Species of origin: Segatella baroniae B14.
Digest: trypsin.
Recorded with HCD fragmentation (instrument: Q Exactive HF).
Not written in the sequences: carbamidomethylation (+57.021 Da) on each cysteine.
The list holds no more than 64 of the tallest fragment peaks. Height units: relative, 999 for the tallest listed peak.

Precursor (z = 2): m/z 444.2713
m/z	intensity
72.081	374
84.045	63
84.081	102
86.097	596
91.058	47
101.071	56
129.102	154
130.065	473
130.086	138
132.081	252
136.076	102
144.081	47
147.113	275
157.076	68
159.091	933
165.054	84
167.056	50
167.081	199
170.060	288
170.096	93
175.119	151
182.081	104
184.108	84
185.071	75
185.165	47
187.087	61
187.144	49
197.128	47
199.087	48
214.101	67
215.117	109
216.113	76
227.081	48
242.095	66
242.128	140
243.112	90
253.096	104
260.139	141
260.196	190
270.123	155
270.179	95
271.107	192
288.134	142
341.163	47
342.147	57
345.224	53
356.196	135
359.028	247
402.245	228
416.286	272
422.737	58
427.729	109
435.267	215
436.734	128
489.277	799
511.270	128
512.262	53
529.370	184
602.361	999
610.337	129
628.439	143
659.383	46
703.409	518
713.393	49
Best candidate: QMVLGVIK
P(correct): 99%
Formula: C40H74N10O10S | Precursor mass error: -3.3 ppm | Share of listed intensity explained: 29% | Backbone bonds with an ion: 5 of 7 | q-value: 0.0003 | Protein match: Competence/damage-inducible protein CinA domain protein (cinA, D8DXX1) | Location: 84-91 | Observed mass: 886.528 Da | Residues whose order the peaks leave open: Q1-M2, G5-V6
Fragment annotation: 86.097 = imm. L/I | 72.081 = imm. V | 147.113 = y1 | 416.286 = y4 | 435.267 = p-H2O 2+ | 260.196 = y2 | 529.370 = y5 | 129.102 = y1-H2O | 628.439 = y6 | 130.086 = y1-NH3 | 610.337 = b6-H2O | 511.270 = b5-H2O | 84.081 = imm. K-NH3 | 270.179 = VLG internal | 242.095 = b2-H2O | 84.045 = imm. Q-NH3 | 342.147 = b3-NH3 | 101.071 = a1 | 341.163 = b3-H2O
Probably mixed in: WTLSGGLR (2+), giving 175.119 = y1 | 288.134 = b2 | 345.224 = y3 | 402.245 = y4 | 489.277 = y5 | 602.361 = y6 | 703.409 = y7